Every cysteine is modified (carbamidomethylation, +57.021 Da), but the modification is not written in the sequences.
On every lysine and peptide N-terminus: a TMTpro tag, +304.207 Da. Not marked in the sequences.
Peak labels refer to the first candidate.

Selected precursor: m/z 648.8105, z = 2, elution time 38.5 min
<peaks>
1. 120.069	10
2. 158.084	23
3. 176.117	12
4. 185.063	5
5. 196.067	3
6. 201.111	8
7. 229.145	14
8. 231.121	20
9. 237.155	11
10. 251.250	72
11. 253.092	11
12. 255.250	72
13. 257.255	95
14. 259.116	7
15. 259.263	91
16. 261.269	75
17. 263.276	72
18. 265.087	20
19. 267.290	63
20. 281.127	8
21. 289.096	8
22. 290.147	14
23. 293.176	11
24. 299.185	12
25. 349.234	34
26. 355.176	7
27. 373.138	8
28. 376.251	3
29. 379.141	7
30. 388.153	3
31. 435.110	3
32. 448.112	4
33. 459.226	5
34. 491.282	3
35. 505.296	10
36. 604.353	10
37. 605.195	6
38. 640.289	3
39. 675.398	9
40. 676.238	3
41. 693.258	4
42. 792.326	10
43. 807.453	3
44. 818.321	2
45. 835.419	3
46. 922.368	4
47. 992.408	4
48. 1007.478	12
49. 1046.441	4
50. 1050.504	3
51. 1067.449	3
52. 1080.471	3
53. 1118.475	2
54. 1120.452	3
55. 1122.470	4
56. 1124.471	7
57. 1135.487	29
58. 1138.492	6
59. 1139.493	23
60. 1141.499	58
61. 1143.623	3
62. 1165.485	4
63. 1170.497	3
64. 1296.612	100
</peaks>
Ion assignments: [(290.147, "y(2)"), (693.258, "y(6)"), (792.326, "y(7)"), (376.251, "b(1)"), (505.296, "b(2)"), (604.353, "b(3)"), (675.398, "b(4)"), (835.419, "b(5)"), (1007.478, "b(7)"), (388.153, "y(3)-17"), (605.195, "y(5)-17"), (676.238, "y(6)-17"), (640.289, "p-17^2+"), (1296.612, "p")]
Ranked matches:
1. AEVACGDDR, probability 75%
2. none of these, probability 25%
Observed mass: 1295.606 Da

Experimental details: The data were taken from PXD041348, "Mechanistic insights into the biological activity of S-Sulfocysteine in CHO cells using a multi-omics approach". Organism of origin: Cricetulus griseus. Experimental condition: run type: fraction series; strain: CHO-K1 GS; material: cells; extract: tryptic peptides, high pH reversed-phase fraction; fraction: fraction 1. Peptides were generated by digestion with trypsin. Acquisition was done on timsTOF Pro.